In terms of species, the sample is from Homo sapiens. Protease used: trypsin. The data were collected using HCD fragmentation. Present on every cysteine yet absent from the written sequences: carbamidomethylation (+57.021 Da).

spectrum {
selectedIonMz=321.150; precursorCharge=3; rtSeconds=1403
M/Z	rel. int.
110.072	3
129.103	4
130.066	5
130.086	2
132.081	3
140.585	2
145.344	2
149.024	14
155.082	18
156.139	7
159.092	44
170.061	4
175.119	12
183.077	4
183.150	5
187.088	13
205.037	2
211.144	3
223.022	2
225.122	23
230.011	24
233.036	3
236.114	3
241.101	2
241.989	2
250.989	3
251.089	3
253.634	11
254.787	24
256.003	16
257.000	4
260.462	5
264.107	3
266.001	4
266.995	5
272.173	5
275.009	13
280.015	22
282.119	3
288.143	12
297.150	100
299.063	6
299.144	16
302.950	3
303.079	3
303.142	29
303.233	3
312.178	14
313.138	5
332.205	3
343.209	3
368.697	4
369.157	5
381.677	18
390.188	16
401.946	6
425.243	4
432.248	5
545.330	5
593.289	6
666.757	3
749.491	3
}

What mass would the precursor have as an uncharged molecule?
The calculation (m/z − 1.00728) × 3 returns 960.428 Da.

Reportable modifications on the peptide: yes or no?
Yes, modified as follows: cyclisation to pyroglutamate on the N-terminus.

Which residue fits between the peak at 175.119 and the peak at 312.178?
It works out to 137.059, which fits histidine (H) (residue mass 137.059).

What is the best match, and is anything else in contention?
(pyro)-QAWSGHHR
Confidence: 90%
Not ruled out: nothing close

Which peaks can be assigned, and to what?
110.072,immonium H
155.082,a2
159.092,immonium W
175.119,y1
183.077,b2
225.122,y3^2
253.634,y4^2
260.462,y6^3
264.107,int. SGH-H2O
282.119,int. SGH
288.143,y5-H2O^2
297.150,y5^2
312.178,y2
369.157,b3
381.677,y6-NH3^2
390.188,y6^2
593.289,y5